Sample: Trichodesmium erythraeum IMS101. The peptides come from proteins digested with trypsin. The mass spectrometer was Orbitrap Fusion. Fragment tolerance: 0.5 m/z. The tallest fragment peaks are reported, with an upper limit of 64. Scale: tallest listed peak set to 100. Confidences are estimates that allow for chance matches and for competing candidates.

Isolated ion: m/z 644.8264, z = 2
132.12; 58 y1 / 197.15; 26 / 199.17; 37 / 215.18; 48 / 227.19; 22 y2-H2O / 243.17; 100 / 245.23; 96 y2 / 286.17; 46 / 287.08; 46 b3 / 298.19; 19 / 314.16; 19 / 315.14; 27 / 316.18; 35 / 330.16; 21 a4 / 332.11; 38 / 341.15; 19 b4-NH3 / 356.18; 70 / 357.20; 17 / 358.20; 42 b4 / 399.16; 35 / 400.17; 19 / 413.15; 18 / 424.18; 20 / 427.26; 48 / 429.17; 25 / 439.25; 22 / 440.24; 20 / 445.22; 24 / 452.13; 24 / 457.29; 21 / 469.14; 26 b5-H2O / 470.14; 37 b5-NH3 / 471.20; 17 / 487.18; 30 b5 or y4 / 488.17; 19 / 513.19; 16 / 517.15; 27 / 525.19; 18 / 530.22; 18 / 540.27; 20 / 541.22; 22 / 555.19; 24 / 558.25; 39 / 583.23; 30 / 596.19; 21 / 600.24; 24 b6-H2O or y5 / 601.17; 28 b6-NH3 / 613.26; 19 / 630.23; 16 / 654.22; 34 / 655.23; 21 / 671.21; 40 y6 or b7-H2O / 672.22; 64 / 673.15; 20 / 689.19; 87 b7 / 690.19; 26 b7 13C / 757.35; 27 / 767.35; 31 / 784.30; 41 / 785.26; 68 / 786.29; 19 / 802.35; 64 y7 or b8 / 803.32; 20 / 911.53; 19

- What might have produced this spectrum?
  GDNAEMAIIELI - near certain, 99%

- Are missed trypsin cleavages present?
  Missed sites: 0.